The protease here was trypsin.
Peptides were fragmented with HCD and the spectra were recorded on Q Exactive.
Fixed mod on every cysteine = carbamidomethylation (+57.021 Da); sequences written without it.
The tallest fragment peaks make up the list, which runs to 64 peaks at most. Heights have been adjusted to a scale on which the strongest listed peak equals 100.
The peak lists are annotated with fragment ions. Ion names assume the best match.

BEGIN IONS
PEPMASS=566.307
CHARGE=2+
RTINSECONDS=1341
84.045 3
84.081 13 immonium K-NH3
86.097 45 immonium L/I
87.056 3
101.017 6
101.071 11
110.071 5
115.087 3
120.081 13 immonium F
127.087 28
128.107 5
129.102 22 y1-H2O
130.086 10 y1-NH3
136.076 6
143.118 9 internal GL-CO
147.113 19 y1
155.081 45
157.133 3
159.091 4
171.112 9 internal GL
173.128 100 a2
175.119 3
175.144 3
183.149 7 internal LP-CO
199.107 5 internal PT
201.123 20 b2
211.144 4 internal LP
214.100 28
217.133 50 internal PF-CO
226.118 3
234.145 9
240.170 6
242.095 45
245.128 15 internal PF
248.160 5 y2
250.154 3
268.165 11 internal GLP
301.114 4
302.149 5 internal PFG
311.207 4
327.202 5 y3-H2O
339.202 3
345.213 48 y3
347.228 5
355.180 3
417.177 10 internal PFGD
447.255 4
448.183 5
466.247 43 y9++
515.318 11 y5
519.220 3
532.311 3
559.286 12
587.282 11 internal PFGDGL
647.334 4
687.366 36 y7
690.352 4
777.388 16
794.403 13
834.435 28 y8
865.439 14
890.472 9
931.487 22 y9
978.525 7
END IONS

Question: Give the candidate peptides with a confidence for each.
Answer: TVPFGDGLPTK (prob. 0.99)

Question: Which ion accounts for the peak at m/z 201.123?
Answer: The identity of the m/z 201.123 peak is b2: the first 2 residues (TV), charge 1+.